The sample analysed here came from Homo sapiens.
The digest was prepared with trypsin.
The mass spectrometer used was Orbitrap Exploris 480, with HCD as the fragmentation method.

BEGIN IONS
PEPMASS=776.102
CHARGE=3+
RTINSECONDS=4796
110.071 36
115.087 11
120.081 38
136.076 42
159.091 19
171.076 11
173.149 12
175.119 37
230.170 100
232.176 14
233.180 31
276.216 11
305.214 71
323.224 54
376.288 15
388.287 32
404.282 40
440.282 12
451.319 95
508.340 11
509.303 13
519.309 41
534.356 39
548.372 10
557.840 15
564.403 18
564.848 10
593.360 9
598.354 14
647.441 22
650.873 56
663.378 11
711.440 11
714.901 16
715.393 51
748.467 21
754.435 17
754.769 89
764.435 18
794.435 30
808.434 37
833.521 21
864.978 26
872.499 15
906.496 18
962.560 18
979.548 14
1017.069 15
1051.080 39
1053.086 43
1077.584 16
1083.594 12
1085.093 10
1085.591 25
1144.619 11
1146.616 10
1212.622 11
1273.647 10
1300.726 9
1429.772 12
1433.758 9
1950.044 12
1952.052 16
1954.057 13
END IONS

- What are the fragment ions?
  136.08 [imm. Y] | 159.09 [imm. W] | 305.21 [tag ion] | 376.29 [a1] | 404.28 [b1] | 451.32 [y1] | 519.31 [b2] | 534.36 [y2-64] | 557.84 [b4^2] | 593.36 [b5^2] | 598.35 [y2] | 647.44 [y3-64] | 650.87 [b6^2] | 711.44 [y3] | 715.39 [b7^2] | 754.77 [precursor-64^3] | 808.43 [b8^2] | 833.52 [y4-64] | 864.98 [b9^2] | 962.56 [y5-64] | 1077.58 [y6-64] | 1212.62 [y7] | 1300.73 [b6] | 1429.77 [b7]

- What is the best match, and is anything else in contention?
  [TMTpro]-VDYK[TMTpro]ADEWLM[Oxidation]K[TMTpro] 0.99

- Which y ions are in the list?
  y1, y2, y3 and y7.

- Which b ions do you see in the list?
  b1, b2, b4, b5, b6, b7, b8 and b9.